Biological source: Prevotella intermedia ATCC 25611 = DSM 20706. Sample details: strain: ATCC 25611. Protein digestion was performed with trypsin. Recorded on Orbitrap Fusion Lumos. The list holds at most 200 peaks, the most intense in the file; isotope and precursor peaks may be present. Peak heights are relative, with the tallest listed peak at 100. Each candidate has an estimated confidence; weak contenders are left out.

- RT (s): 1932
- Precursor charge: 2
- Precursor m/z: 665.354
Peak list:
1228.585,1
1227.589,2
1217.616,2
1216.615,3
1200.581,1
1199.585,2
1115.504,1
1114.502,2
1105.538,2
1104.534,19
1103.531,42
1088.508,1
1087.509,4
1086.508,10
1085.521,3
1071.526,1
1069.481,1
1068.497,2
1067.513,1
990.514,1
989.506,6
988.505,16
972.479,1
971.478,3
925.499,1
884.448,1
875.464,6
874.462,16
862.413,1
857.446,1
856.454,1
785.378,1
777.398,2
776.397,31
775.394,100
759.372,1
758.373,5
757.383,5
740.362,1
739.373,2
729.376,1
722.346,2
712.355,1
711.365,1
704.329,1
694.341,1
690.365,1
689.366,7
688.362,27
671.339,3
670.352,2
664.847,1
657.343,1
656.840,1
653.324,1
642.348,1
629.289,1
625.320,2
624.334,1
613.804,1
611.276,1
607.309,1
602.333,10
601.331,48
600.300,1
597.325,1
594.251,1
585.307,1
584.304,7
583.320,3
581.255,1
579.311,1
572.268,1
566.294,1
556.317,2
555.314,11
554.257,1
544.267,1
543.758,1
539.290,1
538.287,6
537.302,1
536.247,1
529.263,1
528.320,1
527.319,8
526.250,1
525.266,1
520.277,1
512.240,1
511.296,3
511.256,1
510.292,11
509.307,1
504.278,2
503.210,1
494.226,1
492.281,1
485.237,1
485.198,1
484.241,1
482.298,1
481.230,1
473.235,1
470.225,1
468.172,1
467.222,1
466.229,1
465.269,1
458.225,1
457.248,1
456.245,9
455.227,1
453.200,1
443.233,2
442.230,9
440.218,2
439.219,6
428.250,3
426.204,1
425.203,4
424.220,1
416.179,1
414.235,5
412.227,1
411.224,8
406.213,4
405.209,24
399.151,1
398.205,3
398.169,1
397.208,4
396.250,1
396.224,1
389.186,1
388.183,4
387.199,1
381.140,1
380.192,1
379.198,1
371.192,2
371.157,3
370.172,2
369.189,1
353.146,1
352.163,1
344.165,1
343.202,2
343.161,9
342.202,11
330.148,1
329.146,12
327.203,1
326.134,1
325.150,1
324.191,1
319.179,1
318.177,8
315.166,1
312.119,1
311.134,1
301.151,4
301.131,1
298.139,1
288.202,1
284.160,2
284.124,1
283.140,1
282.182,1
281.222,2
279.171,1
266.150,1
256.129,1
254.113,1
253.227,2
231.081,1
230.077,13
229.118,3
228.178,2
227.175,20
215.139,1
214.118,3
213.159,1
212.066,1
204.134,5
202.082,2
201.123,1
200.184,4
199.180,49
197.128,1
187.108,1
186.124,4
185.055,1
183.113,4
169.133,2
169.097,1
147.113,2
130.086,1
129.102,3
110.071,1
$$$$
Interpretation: LLDNVSSPVSNGK
Confidence: 99%
Competing matches: none
Mods: none
Monoisotopic mass: 1328.6936 Da
Intensity explained: 84%
Cleavages seen: 12 of 12
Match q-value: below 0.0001
Source protein: ATP synthase subunit b (atpF, A0A2M8MAV3)
Protein's organism: Prevotella intermedia
Residues the ladder does not order: none
Peak identities: 147.113 y1+ +K | 204.134 y2+ +G | 318.177 y3+ +N | 405.209 y4+ +S | 504.278 y5+ +V | 601.331 y6+ +P | 688.362 y7+ +S | 775.394 y8+ +S | 874.462 y9+ +V | 988.505 y10+ +N | 1103.531 y11+ +D | 1216.615 y12+ +L | 227.175 b2+ +LL | 342.202 b3+ +D | 456.245 b4+ +N | 555.314 b5+ +V | 642.348 b6+ +S | 729.376 b7+ +S | 925.499 b9+ +PV | 129.102 y1-H2O+ | 130.086 y1-NH3+ | 186.124 y2-H2O+ | 187.108 y2-NH3+ | 301.151 y3-NH3+ | 387.199 y4-H2O+ | 388.183 y4-NH3+ | 583.320 y6-H2O+ | 584.304 y6-NH3+ | 670.352 y7-H2O+ | 671.339 y7-NH3+ | 757.383 y8-H2O+ | 758.373 y8-NH3+ | 379.198 y8-H2O++ | 856.454 y9-H2O+ | 971.478 y10-NH3+ | 1085.521 y11-H2O+ | 1086.508 y11-NH3+ | 543.758 y11-NH3++ | 1199.585 y12-NH3+ | 600.300 y12-NH3++ | 324.191 b3-H2O+ | 439.219 b4-NH3+ | 537.302 b5-H2O+ | 538.287 b5-NH3+ | 624.334 b6-H2O+ | 625.320 b6-NH3+ | 711.365 b7-H2O+ | 712.355 b7-NH3+ | 199.180 a2+ | 428.250 a4+ | 527.319 a5+ | 656.840 precursor-NH3++ | 169.133 int(PV-CO) | 197.128 int(PV) | 201.123 int(LD-CO) | 202.082 int(SN) | 214.118 int(NV) | 229.118 int(LD) | 230.077 int(DN) | 266.150 int(SPV-H2O) | 284.160 int(SPV) | 329.146 int(DNV) | 343.161 int(LDN) | 371.192 int(VSSP) | 398.205 int(PVSN) | 416.179 int(DNVS) | 442.230 int(LDNV) | 455.227 int(PVSNG) | 200.184 a2+ isotope | 228.178 b2+ isotope | 231.081 int(DN) isotope | 319.179 y3+ isotope | 330.148 int(DNV) isotope | 343.202 b3+ isotope | 344.165 int(LDN) isotope | 389.186 y4-NH3+ isotope | 406.213 y4+ isotope | 440.218 b4-NH3+ isotope | 443.233 int(LDNV) isotope | 457.248 b4+ isotope | 528.320 a5+ isotope | 539.290 b5-NH3+ isotope | 556.317 b5+ isotope | 585.307 y6-NH3+ isotope | 602.333 y6+ isotope | 657.343 precursor-NH3++ isotope | 689.366 y7+ isotope | 690.365 y7+ 2nd isotope | 759.372 y8-NH3+ isotope | 776.397 y8+ isotope | 777.398 y8+ 2nd isotope | 875.464 y9+ isotope | 972.479 y10-NH3+ isotope | 989.506 y10+ isotope | 990.514 y10+ 2nd isotope | 1087.509 y11-NH3+ isotope | 1088.508 y11-NH3+ 2nd isotope | 1104.534 y11+ isotope | 1105.538 y11+ 2nd isotope | 1200.581 y12-NH3+ isotope | 1217.616 y12+ isotope